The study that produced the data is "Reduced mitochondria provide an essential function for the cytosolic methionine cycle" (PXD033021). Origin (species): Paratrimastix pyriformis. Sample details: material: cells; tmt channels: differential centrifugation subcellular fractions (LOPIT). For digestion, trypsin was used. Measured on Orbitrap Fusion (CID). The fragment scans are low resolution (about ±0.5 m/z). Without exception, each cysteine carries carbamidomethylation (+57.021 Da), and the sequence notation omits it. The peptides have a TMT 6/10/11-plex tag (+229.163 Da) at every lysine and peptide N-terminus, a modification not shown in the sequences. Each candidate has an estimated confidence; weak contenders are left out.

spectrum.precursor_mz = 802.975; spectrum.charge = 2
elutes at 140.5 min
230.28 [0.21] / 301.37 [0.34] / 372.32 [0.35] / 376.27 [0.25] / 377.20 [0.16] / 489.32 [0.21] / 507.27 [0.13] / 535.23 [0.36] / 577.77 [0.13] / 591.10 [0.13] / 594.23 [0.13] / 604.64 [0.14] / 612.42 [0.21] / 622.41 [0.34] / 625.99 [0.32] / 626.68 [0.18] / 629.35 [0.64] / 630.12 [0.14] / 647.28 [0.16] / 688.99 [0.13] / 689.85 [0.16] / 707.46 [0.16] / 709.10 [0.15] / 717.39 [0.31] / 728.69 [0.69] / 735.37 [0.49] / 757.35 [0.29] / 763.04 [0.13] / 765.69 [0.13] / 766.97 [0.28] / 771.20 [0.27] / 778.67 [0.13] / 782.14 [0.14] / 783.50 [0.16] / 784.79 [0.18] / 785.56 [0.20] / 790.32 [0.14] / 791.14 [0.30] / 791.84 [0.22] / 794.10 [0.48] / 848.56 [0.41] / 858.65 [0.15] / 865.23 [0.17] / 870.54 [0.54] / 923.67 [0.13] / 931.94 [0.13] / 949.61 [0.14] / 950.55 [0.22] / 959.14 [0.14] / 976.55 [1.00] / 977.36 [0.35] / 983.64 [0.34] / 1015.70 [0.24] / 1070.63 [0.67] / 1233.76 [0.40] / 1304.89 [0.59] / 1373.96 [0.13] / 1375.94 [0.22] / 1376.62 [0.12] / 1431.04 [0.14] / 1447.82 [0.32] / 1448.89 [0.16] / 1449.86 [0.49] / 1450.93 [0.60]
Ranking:
1) AAYSLLQPLMLR (0.99)
Mods: only the fixed ones
Monoisotopic mass: 1603.9323 Da
From protein: SWI/SNF chromatin-remodeling complex subunit snf22 (PAPYR_3958, A0ABQ8UT29)
Location: 780-791
Measured neutral mass: 1603.935 Da
Assignments: 629.35 y5, 757.35 y6 +Q, 870.54 y7 +L, 983.64 y8 +L, 1070.63 y9 +S, 1233.76 y10 +Y, 1304.89 y11 +A, 301.37 b1 +A, 372.32 b2 +A, 535.23 b3 +Y, 622.41 b4 +S, 735.37 b5 +L, 848.56 b6 +L, 976.55 b7 +Q, 612.42 y5-NH3, 717.39 b5-H2O, 507.27 a3, 707.46 a5, 794.10 precursor-H2O 2+, 977.36 b7 13C